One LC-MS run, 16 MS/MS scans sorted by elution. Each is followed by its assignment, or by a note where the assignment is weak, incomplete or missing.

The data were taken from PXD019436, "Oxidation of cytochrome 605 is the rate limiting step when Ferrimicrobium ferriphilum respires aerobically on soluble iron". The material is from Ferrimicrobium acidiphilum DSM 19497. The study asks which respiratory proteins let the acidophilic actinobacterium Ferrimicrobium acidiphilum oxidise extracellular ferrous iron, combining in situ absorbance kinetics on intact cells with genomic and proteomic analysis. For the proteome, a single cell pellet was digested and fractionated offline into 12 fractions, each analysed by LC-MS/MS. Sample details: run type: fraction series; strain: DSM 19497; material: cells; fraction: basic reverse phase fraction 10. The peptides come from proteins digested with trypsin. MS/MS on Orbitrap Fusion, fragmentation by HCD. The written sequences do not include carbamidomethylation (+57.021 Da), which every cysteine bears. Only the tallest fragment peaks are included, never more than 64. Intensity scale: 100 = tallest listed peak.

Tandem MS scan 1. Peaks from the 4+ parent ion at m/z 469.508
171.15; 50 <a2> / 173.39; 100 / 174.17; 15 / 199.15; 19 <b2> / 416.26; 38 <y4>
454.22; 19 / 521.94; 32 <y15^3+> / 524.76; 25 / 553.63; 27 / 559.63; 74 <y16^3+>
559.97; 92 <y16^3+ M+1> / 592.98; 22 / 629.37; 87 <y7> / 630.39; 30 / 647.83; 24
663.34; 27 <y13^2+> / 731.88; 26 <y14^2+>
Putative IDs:
#1 VVITHGHHDHIGGVGALR (probable)
Formula: C82H131N29O22
Bonds covered: 6 of 17

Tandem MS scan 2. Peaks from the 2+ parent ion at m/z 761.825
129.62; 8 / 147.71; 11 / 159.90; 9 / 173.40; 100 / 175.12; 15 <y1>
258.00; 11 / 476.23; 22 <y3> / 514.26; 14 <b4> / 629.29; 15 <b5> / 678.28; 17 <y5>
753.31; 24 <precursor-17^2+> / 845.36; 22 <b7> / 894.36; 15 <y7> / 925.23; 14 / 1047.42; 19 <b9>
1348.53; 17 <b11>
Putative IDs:
#1 REIDDTDSDWDR (probable)
Formula: C61H91N19O27
Bonds covered: 5 of 11

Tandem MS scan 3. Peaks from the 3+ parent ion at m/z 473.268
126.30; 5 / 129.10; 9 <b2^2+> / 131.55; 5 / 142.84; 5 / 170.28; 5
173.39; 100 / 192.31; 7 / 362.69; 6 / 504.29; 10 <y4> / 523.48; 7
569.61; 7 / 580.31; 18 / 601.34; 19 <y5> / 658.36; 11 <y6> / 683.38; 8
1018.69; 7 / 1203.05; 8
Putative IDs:
#1 KKLDQFGPPM(+15.99)IK (probable)
Formula: C65H108N16O17S
Bonds covered: 4 of 11

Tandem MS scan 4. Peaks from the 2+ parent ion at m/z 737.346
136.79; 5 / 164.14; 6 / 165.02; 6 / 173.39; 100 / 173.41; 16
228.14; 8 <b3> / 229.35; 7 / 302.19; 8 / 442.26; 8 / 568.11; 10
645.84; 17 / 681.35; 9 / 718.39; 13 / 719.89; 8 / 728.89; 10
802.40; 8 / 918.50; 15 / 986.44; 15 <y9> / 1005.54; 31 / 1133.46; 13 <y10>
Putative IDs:
#1 GGLIM(+15.99)TCAATSGYR (possible)

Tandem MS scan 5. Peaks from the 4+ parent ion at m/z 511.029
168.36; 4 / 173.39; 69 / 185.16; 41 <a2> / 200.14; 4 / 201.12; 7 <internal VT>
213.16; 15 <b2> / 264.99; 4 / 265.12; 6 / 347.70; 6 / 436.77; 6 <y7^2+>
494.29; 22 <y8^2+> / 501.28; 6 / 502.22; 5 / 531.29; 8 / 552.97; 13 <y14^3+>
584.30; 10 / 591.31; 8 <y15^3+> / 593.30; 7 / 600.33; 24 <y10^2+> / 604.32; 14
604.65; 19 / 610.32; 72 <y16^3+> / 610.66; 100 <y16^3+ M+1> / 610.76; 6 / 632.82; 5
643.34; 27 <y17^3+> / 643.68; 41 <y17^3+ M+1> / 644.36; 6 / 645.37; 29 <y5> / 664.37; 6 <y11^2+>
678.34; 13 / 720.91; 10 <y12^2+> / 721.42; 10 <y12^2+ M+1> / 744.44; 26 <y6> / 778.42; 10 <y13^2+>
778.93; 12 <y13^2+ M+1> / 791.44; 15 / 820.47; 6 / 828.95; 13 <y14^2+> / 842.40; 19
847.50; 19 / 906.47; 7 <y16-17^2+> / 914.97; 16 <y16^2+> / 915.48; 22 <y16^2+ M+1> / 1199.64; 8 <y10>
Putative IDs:
#1 IVGDTDLKPDDKVTLHFK (confident)
Formula: C92H149N23O29
Bonds covered: 12 of 17

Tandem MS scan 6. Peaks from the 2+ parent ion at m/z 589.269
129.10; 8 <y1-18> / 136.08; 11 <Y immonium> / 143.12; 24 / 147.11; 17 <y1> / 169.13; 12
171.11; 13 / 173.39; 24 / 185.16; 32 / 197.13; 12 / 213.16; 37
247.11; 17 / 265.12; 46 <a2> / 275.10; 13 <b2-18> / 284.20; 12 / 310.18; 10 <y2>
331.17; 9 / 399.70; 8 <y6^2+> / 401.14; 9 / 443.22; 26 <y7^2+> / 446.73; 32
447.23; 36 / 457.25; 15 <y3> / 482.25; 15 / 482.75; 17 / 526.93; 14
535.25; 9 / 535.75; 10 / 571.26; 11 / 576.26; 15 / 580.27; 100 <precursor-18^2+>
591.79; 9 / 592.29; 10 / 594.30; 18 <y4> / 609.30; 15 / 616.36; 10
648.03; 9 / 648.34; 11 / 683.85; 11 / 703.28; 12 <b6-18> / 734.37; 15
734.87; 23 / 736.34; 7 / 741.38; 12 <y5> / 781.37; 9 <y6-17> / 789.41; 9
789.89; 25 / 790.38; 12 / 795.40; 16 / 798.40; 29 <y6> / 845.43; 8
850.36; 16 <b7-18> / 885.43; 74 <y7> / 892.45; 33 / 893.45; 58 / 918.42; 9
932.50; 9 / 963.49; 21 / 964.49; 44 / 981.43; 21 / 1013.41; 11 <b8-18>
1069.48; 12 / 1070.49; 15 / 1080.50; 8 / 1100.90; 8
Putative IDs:
#1 EYSGFHFYK (confident)
Formula: C58H72N12O15
Bonds covered: 7 of 8
Probable co-eluting peptide: VIAPSVGGGFGSK, 2+, precursor 588.32. Ions: 213.16 -> b2; 284.20 -> b3; 609.30 -> y7; 795.40 -> y9; 892.45 -> y10; 963.49 -> y11

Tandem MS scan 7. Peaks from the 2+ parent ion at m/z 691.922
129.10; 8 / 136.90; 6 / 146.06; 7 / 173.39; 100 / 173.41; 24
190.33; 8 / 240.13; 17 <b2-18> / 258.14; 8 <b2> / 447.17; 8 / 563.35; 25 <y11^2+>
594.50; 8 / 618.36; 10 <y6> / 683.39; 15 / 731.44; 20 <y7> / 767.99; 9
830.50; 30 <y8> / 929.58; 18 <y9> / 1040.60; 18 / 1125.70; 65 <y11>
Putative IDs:
#1 KEPVVVITTGALR (probable)
Formula: C62H111N17O18
Bonds covered: 5 of 12

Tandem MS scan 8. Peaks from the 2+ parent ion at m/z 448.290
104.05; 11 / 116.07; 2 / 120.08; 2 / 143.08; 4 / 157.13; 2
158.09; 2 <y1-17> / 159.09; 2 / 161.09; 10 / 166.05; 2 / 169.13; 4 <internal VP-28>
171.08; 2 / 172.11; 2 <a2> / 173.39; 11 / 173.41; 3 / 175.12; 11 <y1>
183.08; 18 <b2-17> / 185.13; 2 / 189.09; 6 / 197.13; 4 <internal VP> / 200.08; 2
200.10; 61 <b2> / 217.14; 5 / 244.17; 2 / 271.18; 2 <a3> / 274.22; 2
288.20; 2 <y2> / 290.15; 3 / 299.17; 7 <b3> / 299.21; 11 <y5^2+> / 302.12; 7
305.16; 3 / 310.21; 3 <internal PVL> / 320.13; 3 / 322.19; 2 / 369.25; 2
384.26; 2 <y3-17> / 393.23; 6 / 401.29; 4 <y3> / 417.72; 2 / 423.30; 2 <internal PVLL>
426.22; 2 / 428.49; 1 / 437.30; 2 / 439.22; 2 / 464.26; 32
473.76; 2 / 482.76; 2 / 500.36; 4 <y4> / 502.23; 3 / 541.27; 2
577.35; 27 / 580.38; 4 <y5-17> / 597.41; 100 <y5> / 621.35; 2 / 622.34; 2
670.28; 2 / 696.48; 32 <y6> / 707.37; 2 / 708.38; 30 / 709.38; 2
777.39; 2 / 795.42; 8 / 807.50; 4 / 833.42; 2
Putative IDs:
#1 AQVPVLLR (confident)
Formula: C41H74N12O10
Bonds covered: 6 of 7
Probable co-eluting peptide: TSMIAAFR, 2+, precursor 448.74. Ions: 189.09 -> b2; 320.13 -> b3; 322.19 -> y2; 393.23 -> y3; 464.26 -> y4; 577.35 -> y5; 708.38 -> y6; 795.42 -> y7

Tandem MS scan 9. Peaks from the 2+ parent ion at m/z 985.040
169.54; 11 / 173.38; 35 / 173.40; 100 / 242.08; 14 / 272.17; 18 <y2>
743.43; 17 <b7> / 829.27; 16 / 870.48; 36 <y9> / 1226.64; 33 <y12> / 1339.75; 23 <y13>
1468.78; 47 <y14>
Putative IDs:
#1 TASKLELNELGASGVLNPR (probable)
Formula: C84H145N25O29
Bonds covered: 5 of 18

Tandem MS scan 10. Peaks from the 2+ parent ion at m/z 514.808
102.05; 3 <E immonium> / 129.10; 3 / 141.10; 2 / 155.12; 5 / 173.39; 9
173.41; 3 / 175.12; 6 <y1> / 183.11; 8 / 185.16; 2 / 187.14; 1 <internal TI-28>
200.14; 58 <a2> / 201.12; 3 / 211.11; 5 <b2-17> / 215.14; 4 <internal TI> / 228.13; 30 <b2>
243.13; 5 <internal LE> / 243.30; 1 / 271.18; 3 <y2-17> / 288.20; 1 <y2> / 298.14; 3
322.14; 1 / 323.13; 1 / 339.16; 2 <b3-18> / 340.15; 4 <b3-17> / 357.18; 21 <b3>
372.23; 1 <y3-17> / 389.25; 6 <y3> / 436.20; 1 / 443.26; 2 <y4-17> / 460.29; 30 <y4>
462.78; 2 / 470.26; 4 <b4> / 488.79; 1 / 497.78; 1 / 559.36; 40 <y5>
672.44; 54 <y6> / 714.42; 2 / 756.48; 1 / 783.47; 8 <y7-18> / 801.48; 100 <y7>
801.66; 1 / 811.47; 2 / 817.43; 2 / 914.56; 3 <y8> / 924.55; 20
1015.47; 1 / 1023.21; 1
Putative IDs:
#1 NLELVATIR (confident)
Formula: C45H81N13O14
Bonds covered: 8 of 8

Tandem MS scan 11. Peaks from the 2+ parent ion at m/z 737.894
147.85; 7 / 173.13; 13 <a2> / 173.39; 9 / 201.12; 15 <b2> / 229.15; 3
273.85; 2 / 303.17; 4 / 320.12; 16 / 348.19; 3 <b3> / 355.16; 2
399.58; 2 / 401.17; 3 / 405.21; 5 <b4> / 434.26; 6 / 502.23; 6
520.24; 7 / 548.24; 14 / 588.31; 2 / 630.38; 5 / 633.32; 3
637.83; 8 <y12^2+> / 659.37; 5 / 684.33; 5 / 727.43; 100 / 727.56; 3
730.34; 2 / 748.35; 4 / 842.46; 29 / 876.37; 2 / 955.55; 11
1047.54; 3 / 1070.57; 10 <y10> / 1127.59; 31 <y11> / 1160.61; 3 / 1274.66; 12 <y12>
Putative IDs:
#1 SLFGGFAAIDAHLR (possible)
#2 SFLGGFAAIDAHLR (unlikely)

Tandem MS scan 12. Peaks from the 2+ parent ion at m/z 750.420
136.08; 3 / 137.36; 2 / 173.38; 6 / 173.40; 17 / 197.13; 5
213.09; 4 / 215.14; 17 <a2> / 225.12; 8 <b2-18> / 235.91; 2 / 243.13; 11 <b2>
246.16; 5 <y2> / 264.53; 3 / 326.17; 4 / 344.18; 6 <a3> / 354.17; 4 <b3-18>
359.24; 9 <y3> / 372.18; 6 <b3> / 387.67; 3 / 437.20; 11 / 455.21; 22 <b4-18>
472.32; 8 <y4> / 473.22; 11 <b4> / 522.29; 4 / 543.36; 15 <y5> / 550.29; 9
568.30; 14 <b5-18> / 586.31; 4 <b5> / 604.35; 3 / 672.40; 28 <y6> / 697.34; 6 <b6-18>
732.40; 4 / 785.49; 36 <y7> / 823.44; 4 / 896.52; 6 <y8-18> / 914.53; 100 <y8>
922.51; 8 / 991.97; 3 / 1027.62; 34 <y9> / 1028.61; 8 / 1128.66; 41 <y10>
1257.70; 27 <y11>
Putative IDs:
#1 ELETIELEALLAR (confident)
Formula: C66H114N16O23
Bonds covered: 10 of 12

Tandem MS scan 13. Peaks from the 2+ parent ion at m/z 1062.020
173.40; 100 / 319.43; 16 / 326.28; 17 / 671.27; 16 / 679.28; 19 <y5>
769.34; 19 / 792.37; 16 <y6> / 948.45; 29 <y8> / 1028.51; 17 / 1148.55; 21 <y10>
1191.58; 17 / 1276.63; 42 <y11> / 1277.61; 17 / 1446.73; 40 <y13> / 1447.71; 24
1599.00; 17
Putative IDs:
#1 GYVDLEGLQSLGVLEEDMR (probable)
Formula: C91H147N23O33S
Bonds covered: 6 of 18

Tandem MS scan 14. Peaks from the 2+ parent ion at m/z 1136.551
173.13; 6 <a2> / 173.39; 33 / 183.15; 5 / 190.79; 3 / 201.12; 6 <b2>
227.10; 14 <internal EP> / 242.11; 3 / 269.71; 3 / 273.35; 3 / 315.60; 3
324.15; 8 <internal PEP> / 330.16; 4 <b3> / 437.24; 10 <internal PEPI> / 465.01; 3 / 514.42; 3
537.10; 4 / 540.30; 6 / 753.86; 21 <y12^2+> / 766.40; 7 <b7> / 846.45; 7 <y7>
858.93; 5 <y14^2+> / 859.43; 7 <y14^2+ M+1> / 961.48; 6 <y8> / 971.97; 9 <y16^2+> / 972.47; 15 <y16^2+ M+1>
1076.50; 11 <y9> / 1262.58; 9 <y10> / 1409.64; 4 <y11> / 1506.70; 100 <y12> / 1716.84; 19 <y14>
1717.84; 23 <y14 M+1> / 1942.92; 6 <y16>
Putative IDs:
#1 SLEPEPIPFWDDNLEMALR (confident)
Formula: C103H154N24O32S
Bonds covered: 9 of 18

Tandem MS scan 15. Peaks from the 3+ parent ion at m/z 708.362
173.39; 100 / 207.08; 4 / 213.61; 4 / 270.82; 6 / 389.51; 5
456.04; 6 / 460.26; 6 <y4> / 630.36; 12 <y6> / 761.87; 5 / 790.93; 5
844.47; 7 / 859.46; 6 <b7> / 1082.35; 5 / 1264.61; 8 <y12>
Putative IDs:
#1 DLKEM(+15.99)LIAEGYDVVADLGR (possible)

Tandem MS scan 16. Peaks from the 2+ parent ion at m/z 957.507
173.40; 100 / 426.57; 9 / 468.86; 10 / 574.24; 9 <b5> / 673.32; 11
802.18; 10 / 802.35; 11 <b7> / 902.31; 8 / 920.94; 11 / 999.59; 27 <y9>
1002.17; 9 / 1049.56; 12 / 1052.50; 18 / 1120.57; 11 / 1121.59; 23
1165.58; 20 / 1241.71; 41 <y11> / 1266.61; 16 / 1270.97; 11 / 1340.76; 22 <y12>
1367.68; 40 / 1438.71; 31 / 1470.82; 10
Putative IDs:
#1 DISEEVEIDEVIAALIR (probable)
Formula: C83H140N20O31
Bonds covered: 4 of 16
Probable co-eluting peptide: FSEIATTIEETFEEIR, 2+, precursor 957.97. Ions: 1052.50 -> y8; 1165.58 -> y9; 1266.61 -> y10; 1367.68 -> y11; 1438.71 -> y12